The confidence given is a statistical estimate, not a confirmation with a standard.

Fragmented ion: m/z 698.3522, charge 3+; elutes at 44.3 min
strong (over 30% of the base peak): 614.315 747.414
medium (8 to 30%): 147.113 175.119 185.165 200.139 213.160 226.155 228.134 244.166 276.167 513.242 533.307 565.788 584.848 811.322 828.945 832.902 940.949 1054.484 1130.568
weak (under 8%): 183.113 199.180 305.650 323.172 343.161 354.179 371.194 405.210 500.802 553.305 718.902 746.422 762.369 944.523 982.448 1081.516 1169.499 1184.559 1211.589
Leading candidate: VILDEKEEDEFNVKETR, fairly confident
Elemental formula: C90H145N23O34 | Calculated mass: 2092.0324 Da | Error: +1.1 ppm | Matched intensity: 21% | Bond coverage: 7 of 16 | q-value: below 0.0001 | Neutral mass: 2092.035 Da
Matched peaks: y1 175.119; a2 185.165; b2 213.160; y2 276.167; y3 405.210; y4 533.307; y6 746.422; y12++ 762.369; y15++ 940.949

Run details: In terms of species, the sample is from Mus musculus. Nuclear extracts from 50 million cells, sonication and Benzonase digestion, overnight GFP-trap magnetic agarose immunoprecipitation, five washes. Recorded for this sample: material: nuclear extract; extract: GFP-trap immunoprecipitate. Protease: trypsin. Which instrument and fragmentation? Q Exactive HF-X and HCD.